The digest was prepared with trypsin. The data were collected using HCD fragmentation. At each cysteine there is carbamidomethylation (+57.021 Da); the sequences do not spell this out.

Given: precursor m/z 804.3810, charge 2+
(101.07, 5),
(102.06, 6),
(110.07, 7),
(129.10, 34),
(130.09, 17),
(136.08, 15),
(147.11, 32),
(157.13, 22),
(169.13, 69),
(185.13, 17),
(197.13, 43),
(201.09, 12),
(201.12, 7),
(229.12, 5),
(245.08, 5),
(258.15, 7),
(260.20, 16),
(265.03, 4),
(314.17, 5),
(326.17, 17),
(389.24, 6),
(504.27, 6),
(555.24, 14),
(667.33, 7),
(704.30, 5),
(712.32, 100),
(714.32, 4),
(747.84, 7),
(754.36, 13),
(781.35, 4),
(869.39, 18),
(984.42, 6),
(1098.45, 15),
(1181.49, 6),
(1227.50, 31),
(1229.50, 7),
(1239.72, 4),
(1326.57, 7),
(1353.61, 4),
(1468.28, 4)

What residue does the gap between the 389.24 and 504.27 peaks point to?
The two peaks differ by 115.03; this matches aspartate (D), residue mass 115.03.

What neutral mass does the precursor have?
Multiplying (m/z − 1.00728) by 2 gives a neutral mass of 1606.747 Da.

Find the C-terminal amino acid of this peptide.
Lysine, written K.

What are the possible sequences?
#1 IAPVENDN[Deamidated]SYDELK (confidence 99%)

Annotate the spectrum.
147.11: y1, 260.20: y2, 389.24: y3, 504.27: y4, 667.33: y5, 754.36: y6, 869.39: y7, 984.42: y8, 1098.45: y9, 1227.50: y10, 1326.57: y11, 712.32: y12^2, 747.84: y13^2, 185.13: b2, 129.10: y1-H2O, 130.09: y1-NH3, 157.13: a2, 169.13: int(PV-CO), 197.13: int(PV), 201.12: int(VE-CO), 229.12: int(VE), 245.08: int(DE), 326.17: int(PVE), 555.24: int(PVEND), 102.06: imm(E), 136.08: imm(Y)

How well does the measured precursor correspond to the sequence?
The calculated m/z equals 804.3754; accordingly, the error equals +7.0 ppm.